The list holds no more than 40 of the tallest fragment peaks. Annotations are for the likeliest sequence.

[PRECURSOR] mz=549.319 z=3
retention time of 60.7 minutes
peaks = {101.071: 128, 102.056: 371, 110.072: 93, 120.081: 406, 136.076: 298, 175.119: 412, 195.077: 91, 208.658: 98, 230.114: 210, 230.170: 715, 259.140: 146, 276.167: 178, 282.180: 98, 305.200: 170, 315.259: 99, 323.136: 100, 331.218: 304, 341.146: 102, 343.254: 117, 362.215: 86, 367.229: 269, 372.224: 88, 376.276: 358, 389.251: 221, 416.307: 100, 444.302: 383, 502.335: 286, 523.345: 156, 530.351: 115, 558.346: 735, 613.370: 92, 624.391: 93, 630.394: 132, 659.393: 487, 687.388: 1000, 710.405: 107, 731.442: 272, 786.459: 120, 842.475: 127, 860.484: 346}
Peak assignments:
175.119  y1
276.167  y2
389.251  y3
502.335  y4
630.394  y5
731.442  y6
860.484  y7
331.218  b1
444.302  b2
558.346  b3
687.388  b4
786.459  b5
259.140  y2-NH3
372.224  y3-NH3
613.370  y5-NH3
842.475  y7-H2O
416.307  a2
530.351  a3
659.393  a4
230.114  internal TQ
101.071  Q immonium
102.056  E immonium
230.170  whole tag
Peptide call: [+229.1629]-TINEVETQILTR
Conf.: 99%
Next best: none found
PTMs: a TMT 6/10/11-plex tag on the N-terminus; Elemental formula: C68[13C]4H125N18[15N]O24; Calculated monoisotopic mass: 1644.9249 Da; Intensity explained: 72%; Backbone bonds with an ion: 11 of 11

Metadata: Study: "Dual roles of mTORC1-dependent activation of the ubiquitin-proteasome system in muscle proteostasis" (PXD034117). Sample organism: Mus musculus. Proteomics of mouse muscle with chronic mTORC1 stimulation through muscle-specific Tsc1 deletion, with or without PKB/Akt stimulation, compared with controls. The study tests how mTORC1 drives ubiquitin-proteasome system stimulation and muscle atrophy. Sample conditions: material: skeletal muscle. Digestion protease: trypsin. Acquired on Q Exactive HF.